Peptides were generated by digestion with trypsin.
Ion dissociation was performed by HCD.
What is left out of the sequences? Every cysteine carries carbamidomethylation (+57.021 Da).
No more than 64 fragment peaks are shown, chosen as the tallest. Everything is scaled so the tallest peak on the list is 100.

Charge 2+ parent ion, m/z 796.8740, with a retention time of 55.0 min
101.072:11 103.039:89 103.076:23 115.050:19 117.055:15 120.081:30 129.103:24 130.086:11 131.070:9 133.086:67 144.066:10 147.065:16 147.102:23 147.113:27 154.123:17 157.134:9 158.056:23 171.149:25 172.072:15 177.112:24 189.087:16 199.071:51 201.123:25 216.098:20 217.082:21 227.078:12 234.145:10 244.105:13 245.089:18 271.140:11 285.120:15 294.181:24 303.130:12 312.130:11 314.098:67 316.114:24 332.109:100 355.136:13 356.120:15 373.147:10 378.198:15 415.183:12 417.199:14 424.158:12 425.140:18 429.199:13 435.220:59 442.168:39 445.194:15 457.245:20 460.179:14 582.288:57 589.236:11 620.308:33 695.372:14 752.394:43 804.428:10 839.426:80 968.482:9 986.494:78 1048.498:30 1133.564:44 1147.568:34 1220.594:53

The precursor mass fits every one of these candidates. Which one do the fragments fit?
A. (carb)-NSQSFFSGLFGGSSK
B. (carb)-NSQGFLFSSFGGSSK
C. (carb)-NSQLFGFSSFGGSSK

A
Matching b and y ions: 15 for A, 9 for B and 9 for C.

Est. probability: 0.90
Ions assigned: y1 (147.113); y2 (234.145); y4 (378.198); y5 (435.220); y6 (582.288); y7 (695.372); y8 (752.394); y9 (839.426); y10 (986.494); y11 (1133.564); y12 (1220.594); b1 (158.056); b2 (245.089); b3 (373.147); b4 (460.179); y1-H2O (129.103); y1-NH3 (130.086); y10-H2O (968.482); b2-H2O (227.078); b3-H2O (355.136); b3-NH3 (356.120); b4-H2O (442.168); b5-H2O (589.236); internal GG (115.050); internal SQ (216.098); internal SQS-H2O (285.120); internal SQS (303.130); imm(Q) (101.072); imm(F) (120.081)